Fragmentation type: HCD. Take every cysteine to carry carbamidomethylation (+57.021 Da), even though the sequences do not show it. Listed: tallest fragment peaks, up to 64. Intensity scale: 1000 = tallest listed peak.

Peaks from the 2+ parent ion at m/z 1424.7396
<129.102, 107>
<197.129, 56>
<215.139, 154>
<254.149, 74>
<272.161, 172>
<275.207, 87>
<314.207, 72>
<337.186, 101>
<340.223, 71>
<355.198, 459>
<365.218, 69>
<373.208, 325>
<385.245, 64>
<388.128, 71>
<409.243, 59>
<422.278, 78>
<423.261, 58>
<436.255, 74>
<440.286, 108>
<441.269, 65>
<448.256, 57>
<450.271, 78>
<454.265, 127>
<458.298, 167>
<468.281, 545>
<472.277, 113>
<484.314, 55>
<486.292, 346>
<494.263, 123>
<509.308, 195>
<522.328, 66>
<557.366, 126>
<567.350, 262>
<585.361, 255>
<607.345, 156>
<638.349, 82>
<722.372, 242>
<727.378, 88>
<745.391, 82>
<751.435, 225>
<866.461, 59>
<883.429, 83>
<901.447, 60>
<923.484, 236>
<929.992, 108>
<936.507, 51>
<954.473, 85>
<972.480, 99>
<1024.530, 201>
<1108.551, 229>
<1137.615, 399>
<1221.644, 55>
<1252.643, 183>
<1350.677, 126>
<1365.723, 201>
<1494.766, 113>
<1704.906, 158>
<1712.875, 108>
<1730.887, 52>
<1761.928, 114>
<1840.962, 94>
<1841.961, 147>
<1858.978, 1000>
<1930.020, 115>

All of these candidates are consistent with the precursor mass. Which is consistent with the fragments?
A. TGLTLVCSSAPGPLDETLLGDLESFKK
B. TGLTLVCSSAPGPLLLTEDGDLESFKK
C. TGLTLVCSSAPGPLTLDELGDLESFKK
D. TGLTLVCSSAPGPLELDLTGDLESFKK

D, peptide TGLTLVCSSAPGPLELDLTGDLESFKK. The b and y ions that match come to 18 for A, 18 for B, 18 for C and 22 for D.

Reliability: 99%
Peak identities: {"y_1-H2O": 129.102, "int(LT-H2O)": 197.129, "int(LT)": 215.139, "b_3-H2O": 254.149, "b_3": 272.161, "y_2": 275.207, "int(TLV)": 314.207, "b_4-H2O": 355.198, "int(PGPL)": 365.218, "b_4": 373.208, "int(GLTL)": 385.245, "y_3": 422.278, "a_5": 458.298, "b_5-H2O": 468.281, "b_5": 486.292, "int(PGPLE)": 494.263, "y_4": 509.308, "a_6": 557.366, "b_6-H2O": 567.350, "b_6": 585.361, "int(PGPLEL)": 607.345, "y_5": 638.349, "b_7-H2O": 727.378, "b_7": 745.391, "y_6": 751.435, "y_7": 866.461, "b_9-H2O": 901.447, "y_8": 923.484, "y_17++": 929.992, "b_10-H2O": 972.480, "y_9": 1024.530, "y_10": 1137.615, "y_11": 1252.643, "y_12": 1365.723, "y_13": 1494.766, "y_15": 1704.906, "y_16": 1761.928, "y_17-H2O": 1840.962, "y_17-NH3": 1841.961, "y_17": 1858.978, "y_18": 1930.020}